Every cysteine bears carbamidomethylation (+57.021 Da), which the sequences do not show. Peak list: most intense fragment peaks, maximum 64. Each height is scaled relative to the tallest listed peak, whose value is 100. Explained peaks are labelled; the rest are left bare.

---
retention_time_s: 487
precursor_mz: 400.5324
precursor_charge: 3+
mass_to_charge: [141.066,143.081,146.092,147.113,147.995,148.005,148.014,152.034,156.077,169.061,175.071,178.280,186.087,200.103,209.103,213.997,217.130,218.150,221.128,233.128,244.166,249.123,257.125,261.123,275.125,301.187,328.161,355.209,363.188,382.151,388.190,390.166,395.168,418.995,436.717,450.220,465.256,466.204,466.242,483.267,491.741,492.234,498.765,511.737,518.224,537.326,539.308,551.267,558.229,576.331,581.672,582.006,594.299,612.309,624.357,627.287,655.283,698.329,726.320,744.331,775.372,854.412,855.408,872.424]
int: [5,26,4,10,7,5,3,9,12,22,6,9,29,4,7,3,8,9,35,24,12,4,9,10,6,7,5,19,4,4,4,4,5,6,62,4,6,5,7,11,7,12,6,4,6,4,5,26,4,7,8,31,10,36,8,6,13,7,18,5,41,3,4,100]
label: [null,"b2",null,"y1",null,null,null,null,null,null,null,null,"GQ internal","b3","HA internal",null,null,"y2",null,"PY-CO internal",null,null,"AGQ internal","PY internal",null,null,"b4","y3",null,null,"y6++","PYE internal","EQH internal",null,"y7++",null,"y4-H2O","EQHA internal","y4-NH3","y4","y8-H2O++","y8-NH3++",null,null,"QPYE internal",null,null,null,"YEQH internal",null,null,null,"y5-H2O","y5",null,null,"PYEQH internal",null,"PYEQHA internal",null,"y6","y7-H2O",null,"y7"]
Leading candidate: AAGQPYEQHAK
Conf.: confident
Close rivals: none in contention
Monoisotopic mass: 1198.5731 Da
Matched intensity: 63%
Bonds covered: 9 of 10
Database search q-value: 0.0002
Precursor neutral mass: 1198.575 Da
Order taken from the database: none

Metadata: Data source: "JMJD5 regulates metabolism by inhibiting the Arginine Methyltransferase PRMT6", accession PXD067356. Species listed for the study: Homo sapiens and Mus musculus. Enzyme: trypsin. Instrument: Orbitrap Fusion Lumos; fragmentation: HCD.